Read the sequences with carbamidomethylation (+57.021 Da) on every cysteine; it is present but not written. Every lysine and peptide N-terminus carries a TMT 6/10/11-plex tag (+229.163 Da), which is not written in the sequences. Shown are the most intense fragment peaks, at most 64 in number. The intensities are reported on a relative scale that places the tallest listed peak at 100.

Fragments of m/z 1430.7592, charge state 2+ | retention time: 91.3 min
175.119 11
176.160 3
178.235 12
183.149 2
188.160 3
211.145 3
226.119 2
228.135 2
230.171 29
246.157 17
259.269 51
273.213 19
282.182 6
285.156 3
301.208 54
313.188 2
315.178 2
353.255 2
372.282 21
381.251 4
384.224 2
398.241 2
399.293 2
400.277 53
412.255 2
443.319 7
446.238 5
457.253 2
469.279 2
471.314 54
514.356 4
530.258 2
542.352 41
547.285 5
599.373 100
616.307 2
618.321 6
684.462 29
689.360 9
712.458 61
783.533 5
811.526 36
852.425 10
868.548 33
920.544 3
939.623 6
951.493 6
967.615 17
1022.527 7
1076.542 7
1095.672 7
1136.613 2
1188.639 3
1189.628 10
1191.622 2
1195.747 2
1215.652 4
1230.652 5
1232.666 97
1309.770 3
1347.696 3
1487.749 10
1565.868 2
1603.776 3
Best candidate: AVAAGIVGVQVDGM(ox)DPLAVYAATAEAR
Match probability: 99%
Molecular formula: C122[13C]4H207N32[15N]O40S; Calculated monoisotopic mass: 2859.5003 Da; Error: +1.2 ppm; Backbone bonds with an ion: 22 of 26; Organism: Bacillus subtilis; Measured neutral mass: 2859.504 Da; Residues the ladder does not order: V11-D12, G13-M14, P16-L17, A24-E25
Ion assignments:
599.373 → b_5
1232.666 → y_12
712.458 → b_6
301.208 → b_1
471.314 → b_3
400.277 → b_2
542.352 → b_4
811.526 → b_7
868.548 → b_8
684.462 → a_6
230.171 → whole tag
372.282 → a_2
273.213 → a_1
246.157 → y_2
967.615 → b_9
175.119 → y_1
852.425 → y_8
1487.749 → y_15-CH4SO
689.360 → y_7
1022.527 → y_10
1095.672 → b_10
443.319 → a_3
951.493 → y_9
282.182 → int. PLA
618.321 → y_6
939.623 → a_9
446.238 → y_4
783.533 → a_7
547.285 → y_5
381.251 → int. PLAV
514.356 → a_4
1347.696 → y_13
211.145 → int. PL
285.156 → int. GVQ
1309.770 → b_12
183.149 → int. PL-CO
228.135 → int. VQ
384.224 → int. VGVQ
530.258 → y_5-NH3
313.188 → int. AAGI

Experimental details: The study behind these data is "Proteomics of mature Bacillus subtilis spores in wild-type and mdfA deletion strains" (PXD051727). The sample was obtained from Bacillus subtilis PY79. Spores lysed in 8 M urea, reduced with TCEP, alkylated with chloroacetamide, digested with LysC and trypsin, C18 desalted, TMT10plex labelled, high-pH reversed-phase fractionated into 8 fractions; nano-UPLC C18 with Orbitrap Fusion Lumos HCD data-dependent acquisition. Experimental condition: strain: PY79; material: mature spores; extract: high pH reversed-phase peptide fraction; fraction: 4. The proteins were cleaved with trypsin.